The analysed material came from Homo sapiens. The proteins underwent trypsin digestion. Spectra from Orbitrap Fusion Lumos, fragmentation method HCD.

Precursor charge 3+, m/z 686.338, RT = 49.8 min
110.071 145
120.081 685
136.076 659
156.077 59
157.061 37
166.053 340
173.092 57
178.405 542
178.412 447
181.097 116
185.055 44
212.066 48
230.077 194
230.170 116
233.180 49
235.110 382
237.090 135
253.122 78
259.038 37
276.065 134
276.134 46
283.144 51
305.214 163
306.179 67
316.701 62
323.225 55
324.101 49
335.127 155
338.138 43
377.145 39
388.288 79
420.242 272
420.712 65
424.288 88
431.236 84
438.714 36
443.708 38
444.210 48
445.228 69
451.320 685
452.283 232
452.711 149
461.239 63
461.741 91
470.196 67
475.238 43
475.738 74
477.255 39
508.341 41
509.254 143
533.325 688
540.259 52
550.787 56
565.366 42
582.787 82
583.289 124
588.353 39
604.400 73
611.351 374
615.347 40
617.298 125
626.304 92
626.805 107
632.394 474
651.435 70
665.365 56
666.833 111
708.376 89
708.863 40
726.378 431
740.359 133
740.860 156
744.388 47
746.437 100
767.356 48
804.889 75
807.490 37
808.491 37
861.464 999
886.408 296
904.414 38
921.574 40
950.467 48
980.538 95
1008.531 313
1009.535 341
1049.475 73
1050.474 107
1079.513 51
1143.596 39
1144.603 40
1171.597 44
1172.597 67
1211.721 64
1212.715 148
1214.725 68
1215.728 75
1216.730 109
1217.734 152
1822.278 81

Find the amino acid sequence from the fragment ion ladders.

Precursor at m/z 686.338 and 3+, hence neutral mass 2055.992 Da.

For the y series, read from the C-terminus and start from water plus a proton (19.018):
y1 451.320: +432.302 = K(+304.21)
y2 611.351: +160.031 = C(+57.02)
y3 726.378: +115.027 = D
y4 886.408: +160.030 = C(+57.02)
y5 1049.475: +163.067 = Y
Subtracting the last y ion from MH+: 1007.52 = unidentified residues

b series read N-terminus first; origin at a proton (1.007):
b1 420.242: +419.235 = D with the terminal +304.21
b2 533.325: +113.083 = L/I
b3 632.394: +99.069 = V
b4 746.437: +114.043 = N
b5 861.464: +115.027 = D
b6 1008.531: +147.067 = F
b7 1171.597: +163.066 = Y

Calculated mass 2055.989 Da; matched peptide (tmtpro)-DLVNDFYC(cam)DC(cam)K(tmtpro). The steps do not tell L from I, so the letters chosen there are not shown by the ladders.

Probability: 99%
Labelled peaks: y1 = 451.320 | y2 = 611.351 | y2(2+) = 306.179 | y3 = 726.378 | y4 = 886.408 | y4(2+) = 443.708 | y5 = 1049.475 | b1 = 420.242 | b2 = 533.325 | b3 = 632.394 | b4 = 746.437 | b5 = 861.464 | b6 = 1008.531 | b7 = 1171.597 | a3 = 604.400 | a6 = 980.538 | a7 = 1143.596 | internal ND = 230.077 | internal C(cam)D = 276.065 | internal YC(cam) = 324.101 | internal NDF = 377.145 | imm(F) = 120.081 | imm(Y) = 136.076 | cleaved tag = 305.214 | b6 iso1 = 1009.535 | a7 iso1 = 1144.603